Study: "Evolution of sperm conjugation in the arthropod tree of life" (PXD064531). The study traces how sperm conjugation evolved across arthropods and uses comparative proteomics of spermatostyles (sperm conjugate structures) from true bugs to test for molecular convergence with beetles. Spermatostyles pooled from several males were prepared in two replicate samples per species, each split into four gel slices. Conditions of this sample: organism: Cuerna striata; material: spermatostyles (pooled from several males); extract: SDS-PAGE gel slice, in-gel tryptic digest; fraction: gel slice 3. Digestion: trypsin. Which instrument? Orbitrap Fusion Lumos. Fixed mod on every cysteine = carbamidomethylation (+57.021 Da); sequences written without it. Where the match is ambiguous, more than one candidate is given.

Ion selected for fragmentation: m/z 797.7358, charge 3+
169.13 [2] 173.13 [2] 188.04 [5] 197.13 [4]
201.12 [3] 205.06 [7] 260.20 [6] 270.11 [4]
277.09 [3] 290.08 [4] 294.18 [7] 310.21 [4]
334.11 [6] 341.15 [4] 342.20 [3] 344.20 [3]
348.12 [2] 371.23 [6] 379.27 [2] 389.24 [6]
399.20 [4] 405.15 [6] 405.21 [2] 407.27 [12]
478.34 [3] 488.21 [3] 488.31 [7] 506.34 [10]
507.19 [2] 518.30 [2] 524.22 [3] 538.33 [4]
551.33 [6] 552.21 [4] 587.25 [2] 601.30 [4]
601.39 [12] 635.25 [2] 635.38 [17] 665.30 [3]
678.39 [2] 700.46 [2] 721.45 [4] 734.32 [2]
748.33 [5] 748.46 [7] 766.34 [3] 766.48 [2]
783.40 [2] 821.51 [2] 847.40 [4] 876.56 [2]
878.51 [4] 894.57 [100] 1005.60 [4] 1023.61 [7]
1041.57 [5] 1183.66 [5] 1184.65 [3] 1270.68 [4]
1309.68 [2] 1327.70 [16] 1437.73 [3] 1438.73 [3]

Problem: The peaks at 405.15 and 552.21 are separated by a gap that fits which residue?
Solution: Spacing 147.06 -> phenylalanine (F), residue mass 147.07.

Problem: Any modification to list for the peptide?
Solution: Yes. What should be reported: oxidation on M2.

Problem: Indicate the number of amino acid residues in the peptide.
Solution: 22 residues long.

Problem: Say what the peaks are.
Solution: 169.13 is PV-CO internal | 173.13 is TV-CO internal | 197.13 is PV internal | 201.12 is TV internal | 205.06 is b2 | 260.20 is y2 | 270.11 is b3-CH4SO | 277.09 is M[+15.9949]E internal | 290.08 is CE internal | 294.18 is PPV internal | 310.21 is PVL internal | 334.11 is b3 | 341.15 is b4-CH4SO | 342.20 is LVE internal | 348.12 is M[+15.9949]EA internal | 371.23 is y3-H2O | 389.24 is y3 | 405.15 is b4 | 407.27 is PPVL internal | 488.31 is y4 | 506.34 is PPVLV internal | 524.22 is a5 | 538.33 is PVLVE internal | 552.21 is b5 | 601.30 is b6-CH4SO | 601.39 is y5 | 635.38 is PPVLVE internal | 665.30 is b6 | 700.46 is y6 | 748.33 is b7-H2O | 766.34 is b7 | 847.40 is b8-H2O | 876.56 is y8-H2O | 894.57 is y8 | 1005.60 is y9-H2O | 1023.61 is y9 | 1270.68 is y11 | 1309.68 is y12-H2O | 1327.70 is y12 | 1438.73 is y13-NH3

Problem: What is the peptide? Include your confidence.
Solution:
- GM[+15.9949]EAFLTVAQGSCEPPVLVELK (very strong, 99%)

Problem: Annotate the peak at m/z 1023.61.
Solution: m/z 1023.61 is due to y9, that is, the last 9 residues (EPPVLVELK), charge 1+.

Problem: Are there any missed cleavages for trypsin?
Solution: Count: 0.

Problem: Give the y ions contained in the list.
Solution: y2, y3, y4, y5, y6, y8, y9, y11 and y12.

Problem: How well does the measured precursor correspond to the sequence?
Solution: The m/z calculates to 797.7360, so the error is -0.3 ppm.